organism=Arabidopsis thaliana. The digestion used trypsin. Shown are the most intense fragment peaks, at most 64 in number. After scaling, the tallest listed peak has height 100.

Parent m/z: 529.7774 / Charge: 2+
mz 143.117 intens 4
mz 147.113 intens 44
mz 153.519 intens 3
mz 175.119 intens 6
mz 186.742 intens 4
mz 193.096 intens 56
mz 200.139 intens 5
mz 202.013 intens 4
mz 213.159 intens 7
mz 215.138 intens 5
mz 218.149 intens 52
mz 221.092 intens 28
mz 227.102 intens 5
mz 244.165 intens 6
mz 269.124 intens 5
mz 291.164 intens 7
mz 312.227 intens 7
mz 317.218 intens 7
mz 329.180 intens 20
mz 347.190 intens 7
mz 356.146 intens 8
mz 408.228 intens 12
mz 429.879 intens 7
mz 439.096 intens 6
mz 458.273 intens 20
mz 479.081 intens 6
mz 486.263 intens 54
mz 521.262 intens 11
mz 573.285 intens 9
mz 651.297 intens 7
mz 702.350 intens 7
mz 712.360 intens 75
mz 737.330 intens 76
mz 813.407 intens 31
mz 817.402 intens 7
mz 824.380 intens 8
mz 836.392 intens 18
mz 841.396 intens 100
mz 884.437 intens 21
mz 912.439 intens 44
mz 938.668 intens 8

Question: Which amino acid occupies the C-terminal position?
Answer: Lysine (K)

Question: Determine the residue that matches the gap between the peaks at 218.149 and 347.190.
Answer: Peak-to-peak difference 129.041; matches glutamate (E), residue mass 129.043.

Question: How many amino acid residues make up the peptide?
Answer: Its length is 9 residues.

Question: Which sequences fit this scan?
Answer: RESLPEEAK [0.98]

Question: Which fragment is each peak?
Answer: y1 (147.113), y2-18 (200.139), y2 (218.149), int. PE (227.102), b2-17 (269.124), y3-18 (329.180), y3 (347.190), int. PEE (356.146), a4 (458.273), b4 (486.263), prec-17^2 (521.262), y5 (573.285), b6 (712.360), a7 (813.407), b7-17 (824.380), b7 (841.396), y8-18 (884.437), b8 (912.439)

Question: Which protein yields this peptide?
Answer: Nucleolar complex-associated protein 3 (NOC3, F4IDJ0), residues 759 to 767; the same sequence is also encoded elsewhere (other genes: 3).

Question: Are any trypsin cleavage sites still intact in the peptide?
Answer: Number missed: 1, directly after R1.

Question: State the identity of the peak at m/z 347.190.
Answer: What appears at m/z 347.190 is y3, namely the last 3 residues (EAK), charge 1+.

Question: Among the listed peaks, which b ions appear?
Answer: b4, b6, b7 and b8.